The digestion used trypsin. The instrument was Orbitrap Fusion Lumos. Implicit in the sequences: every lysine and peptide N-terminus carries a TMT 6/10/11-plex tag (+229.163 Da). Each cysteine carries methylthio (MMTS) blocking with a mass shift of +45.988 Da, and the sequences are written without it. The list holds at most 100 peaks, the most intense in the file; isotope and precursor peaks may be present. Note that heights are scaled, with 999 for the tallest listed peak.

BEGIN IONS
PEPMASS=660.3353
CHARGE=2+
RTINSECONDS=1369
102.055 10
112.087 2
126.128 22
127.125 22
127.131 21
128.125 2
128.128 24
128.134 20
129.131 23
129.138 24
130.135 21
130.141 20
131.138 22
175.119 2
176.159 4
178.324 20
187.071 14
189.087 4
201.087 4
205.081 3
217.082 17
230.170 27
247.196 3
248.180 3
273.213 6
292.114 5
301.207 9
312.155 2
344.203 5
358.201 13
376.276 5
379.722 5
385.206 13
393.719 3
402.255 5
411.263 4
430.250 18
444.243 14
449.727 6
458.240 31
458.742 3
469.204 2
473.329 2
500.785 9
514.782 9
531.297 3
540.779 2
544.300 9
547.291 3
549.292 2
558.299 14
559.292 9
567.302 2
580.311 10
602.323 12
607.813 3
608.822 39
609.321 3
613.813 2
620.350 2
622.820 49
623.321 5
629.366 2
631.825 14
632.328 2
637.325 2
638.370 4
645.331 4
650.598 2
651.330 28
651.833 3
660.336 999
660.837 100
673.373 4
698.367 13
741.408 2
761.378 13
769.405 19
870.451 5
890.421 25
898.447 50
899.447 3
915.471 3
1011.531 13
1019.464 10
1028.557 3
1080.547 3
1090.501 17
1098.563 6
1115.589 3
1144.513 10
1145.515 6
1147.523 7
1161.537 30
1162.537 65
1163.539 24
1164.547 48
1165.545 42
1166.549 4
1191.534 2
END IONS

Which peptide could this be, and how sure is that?
AEERAELSEG - 99%

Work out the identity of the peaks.
prec(2+) 660.34, prec(2+) M+1 660.84, b6-NH3 898.45, b9(2+) 622.82, b6(2+) 458.24, prec-H2O(2+) 651.33, cleaved tag 230.17, y8 890.42, reporter ion 129.14, reporter ion 128.13, reporter ion 129.13, reporter ion 131.14, reporter ion 127.13, reporter ion 126.13, reporter ion 127.13, reporter ion 130.14, reporter ion 130.14, reporter ion 128.13, b5-NH3 769.41, b2 430.25, SE internal 217.08, y2-H2O 187.07, b8(2+) 558.30, b7-NH3 1011.53, b4-NH3 698.37, y7 761.38, b5-NH3(2+) 385.21, y9 1019.46, Imm-E 102.06, b1 301.21, b3 559.29, b7(2+) 514.78, a1 273.21, b8-NH3 1098.56, b6-NH3(2+) 449.73, y3 292.11, a2 402.26, b9(2+) M+1 623.32, SE-CO internal 189.09, AE internal 201.09, b5(2+) 393.72, b6-NH3 M+1 899.45, y2 205.08, a3 531.30, b6 915.47, b8 1115.59, b6(2+) M+1 458.74, b7 1028.56, prec-H2O(2+) M+1 651.83, b9-H2O(2+) 613.81, reporter ion 128.13, b8-H2O(2+) 549.29, Imm-R-NH3 112.09

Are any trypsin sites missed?
n = 1; after R4.

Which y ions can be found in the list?
y2, y3, y7, y8 and y9.

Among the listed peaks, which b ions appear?
b1, b2, b3, b5, b6, b7, b8 and b9.

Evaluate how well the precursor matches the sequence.
Against the calculated m/z of 660.3357, the error is -0.5 ppm.